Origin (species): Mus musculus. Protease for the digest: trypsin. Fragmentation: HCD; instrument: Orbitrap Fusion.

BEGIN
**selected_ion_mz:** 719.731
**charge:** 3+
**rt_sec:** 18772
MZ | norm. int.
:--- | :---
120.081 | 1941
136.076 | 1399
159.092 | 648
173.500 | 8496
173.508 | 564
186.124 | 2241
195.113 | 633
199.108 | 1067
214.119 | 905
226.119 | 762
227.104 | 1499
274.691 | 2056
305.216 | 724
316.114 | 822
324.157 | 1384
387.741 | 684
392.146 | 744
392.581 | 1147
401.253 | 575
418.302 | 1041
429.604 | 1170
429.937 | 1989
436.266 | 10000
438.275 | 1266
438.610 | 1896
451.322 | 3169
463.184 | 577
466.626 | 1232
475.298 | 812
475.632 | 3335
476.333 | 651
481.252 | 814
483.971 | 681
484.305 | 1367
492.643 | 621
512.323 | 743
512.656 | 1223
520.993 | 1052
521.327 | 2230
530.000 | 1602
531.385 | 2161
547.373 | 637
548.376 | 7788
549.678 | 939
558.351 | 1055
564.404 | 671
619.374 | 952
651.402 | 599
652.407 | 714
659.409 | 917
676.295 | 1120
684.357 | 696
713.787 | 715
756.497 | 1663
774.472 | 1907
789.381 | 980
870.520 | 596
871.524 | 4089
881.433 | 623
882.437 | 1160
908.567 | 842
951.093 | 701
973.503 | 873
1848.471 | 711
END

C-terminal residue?
K, that is, lysine.

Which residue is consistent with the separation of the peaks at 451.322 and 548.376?
Difference 97.054, in line with proline (P) (residue mass 97.053).

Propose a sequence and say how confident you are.
NVFDEAILAALEPPEPK[TMTpro]
Probability correct: 99%

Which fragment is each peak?
ion	m/z
Imm-F	120.081
a2	186.124
b2	214.119
y2^2	274.691
cleaved tag	305.216
int DEA	316.114
int EPP	324.157
y4^2	387.741
int FDE	392.146
y5^2	436.266
y1	451.322
int FDEA	463.184
y2	548.376
y3-H2O	659.409
b6	676.295
y4	774.472
b7	789.381
y5	871.524
b9	973.503

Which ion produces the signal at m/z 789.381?
That's b7 at m/z 789.381, in other words the first 7 residues (NVFDEAI), charge 1+.